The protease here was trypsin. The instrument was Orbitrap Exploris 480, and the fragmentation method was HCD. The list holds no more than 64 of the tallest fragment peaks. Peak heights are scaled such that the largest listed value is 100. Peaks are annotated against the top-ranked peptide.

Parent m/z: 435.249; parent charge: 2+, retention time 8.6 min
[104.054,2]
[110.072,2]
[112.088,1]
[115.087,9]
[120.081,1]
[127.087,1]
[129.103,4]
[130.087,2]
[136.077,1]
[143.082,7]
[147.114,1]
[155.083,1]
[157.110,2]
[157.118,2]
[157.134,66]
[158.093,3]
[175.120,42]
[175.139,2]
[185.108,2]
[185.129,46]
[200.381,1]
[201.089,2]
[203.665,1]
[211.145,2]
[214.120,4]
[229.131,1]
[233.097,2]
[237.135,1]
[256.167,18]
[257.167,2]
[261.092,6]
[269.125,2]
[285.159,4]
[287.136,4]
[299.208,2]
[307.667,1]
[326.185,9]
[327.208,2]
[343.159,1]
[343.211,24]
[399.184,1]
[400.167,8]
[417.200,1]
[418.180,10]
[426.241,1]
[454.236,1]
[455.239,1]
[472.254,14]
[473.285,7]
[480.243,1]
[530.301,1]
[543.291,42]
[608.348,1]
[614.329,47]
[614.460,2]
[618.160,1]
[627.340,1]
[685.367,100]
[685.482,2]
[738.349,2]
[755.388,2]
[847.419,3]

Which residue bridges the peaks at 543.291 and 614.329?
Peak-to-peak difference 71.038; matches alanine (A), residue mass 71.037.

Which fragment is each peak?
175.120 y_1
343.211 y_3
472.254 y_4
543.291 y_5
614.329 y_6
307.667 y_6++
685.367 y_7
185.129 b_2
256.167 b_3
327.208 b_4
157.110 y_1-H2O
158.093 y_1-NH3
229.131 y_2-NH3
326.185 y_3-NH3
157.134 a_2
299.208 a_4
426.241 precursor-H2O++
115.087 AA-CO internal
143.082 AA internal
201.089 AE internal
214.120 AAA internal
112.088 R-NH3 immonium

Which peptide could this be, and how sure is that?
ALAAAEPAR (secure)

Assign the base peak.
m/z 685.367 corresponds to y_7, i.e. the last 7 residues (AAAEPAR), charge 1+.

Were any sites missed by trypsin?
Missed cleavages: none.